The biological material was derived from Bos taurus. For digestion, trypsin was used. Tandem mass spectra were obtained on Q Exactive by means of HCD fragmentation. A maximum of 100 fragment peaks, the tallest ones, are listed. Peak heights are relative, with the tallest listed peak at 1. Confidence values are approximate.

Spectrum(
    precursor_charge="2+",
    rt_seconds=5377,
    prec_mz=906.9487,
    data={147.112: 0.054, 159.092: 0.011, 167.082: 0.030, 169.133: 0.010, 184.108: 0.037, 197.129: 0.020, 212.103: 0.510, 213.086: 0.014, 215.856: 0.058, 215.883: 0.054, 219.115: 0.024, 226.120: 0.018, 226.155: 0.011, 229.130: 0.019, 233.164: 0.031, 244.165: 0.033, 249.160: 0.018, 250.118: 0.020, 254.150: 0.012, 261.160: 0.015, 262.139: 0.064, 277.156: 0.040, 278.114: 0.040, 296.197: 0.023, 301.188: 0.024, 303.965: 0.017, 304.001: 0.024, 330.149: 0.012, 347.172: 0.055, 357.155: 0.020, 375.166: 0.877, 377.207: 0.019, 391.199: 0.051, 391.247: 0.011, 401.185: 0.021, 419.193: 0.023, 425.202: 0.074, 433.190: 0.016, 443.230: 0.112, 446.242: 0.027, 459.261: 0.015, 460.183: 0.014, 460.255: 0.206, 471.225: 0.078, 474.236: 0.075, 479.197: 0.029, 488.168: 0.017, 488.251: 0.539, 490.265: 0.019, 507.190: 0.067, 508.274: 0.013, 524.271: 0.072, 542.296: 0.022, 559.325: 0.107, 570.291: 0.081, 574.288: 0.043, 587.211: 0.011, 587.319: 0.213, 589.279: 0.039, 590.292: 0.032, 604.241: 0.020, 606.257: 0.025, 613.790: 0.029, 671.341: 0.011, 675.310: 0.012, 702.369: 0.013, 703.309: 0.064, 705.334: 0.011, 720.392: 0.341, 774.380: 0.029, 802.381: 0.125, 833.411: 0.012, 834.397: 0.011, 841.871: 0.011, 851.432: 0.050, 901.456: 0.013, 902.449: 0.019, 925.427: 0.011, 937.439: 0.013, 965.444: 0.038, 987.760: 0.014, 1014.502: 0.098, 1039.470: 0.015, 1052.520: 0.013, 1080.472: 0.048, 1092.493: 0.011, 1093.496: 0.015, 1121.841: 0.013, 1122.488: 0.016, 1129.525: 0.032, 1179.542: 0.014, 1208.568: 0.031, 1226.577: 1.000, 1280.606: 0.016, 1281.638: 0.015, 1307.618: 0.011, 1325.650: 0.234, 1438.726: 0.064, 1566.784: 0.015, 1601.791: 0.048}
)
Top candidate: PNYIVPDYMPVVYDK (prob. 99%)
Mods: none
Molecular formula: C86H125N17O24S
Calculated monoisotopic mass: 1811.8804 Da
Error: +1.3 ppm
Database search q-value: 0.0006
Source protein: Cytoplasmic dynein 1 heavy chain 1 (DYNC1H1, E1BDX8)
Position in protein: 3143-3157
Order taken from the database: P1-N2, P10-V11
Labelled peaks: 1226.58 (y10) | 375.17 (b3) | 488.25 (b4) | 212.10 (b2) | 720.39 (y6) | 1325.65 (y11) | 587.32 (b5) | 460.26 (a4) | 559.33 (a5) | 1014.50 (y8) | 570.29 (b5-NH3) | 471.23 (b4-NH3) | 425.20 (y3) | 524.27 (y4) | 507.19 (PDYM internal) | 703.31 (PDYMPV internal) | 1438.73 (y12) | 262.14 (y2) | 347.17 (a3) | 147.11 (y1) | 391.20 (NYI internal) | 851.43 (y7) | 1601.79 (y13) | 574.29 (PVVYD internal) | 278.11 (NY internal) | 277.16 (YI internal) | 184.11 (a2) | 1129.53 (y9) | 1208.57 (y10-H2O) | 613.79 (y10²⁺) | 296.20 (PVV internal) | 357.16 (b3-H2O) | 604.24 (PDYMP internal) | 197.13 (VP internal) | 250.12 (NY-CO internal) | 490.27 (NYIV internal) | 249.16 (YI-CO internal) | 459.26 (PVVY internal) | 1093.50 (b9) | 213.09 (PD internal) | 169.13 (VP-CO internal)